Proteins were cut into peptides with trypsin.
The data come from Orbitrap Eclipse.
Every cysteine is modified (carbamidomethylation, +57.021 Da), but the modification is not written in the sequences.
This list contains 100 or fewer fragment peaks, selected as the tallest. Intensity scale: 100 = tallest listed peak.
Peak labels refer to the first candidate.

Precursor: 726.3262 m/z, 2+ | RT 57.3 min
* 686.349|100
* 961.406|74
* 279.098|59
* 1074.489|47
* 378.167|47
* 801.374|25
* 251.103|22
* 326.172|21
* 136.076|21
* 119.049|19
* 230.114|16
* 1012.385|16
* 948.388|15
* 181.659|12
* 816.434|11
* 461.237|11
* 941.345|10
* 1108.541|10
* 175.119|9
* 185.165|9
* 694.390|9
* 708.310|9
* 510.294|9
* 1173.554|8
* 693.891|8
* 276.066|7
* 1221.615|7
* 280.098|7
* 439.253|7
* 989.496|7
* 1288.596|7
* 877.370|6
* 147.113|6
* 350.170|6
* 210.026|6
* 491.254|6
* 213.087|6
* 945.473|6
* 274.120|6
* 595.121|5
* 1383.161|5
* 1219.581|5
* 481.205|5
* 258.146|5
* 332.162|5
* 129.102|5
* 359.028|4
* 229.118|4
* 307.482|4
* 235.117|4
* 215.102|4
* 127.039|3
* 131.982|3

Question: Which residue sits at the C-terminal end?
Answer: Lysine (K).

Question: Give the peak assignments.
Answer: 147.113 = y1+ +K, 461.237 = y4+ +NAE, 686.349 = y6+ +PQ, 801.374 = y7+ +D, 961.406 = y8+ +C, 481.205 = y8++, 1074.489 = y9+ +L, 1173.554 = y10+ +V, 1288.596 = y11+ +D, 279.098 = b2+ +YD, 378.167 = b3+ +V, 491.254 = b4+ +L, 129.102 = y1-H2O+, 258.146 = y2-H2O+, 251.103 = a2+, 350.170 = a3+, 213.087 = internal DP, 215.102 = internal DV, 276.066 = internal CD, 136.076 = Y immonium

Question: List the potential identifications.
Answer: YDVLCDPQNAEK
Assignment confidence: very high
Close rivals: none

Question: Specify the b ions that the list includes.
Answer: b2, b3 and b4.

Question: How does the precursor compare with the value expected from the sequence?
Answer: Theoretical m/z 726.3272; mass error -1.4 ppm.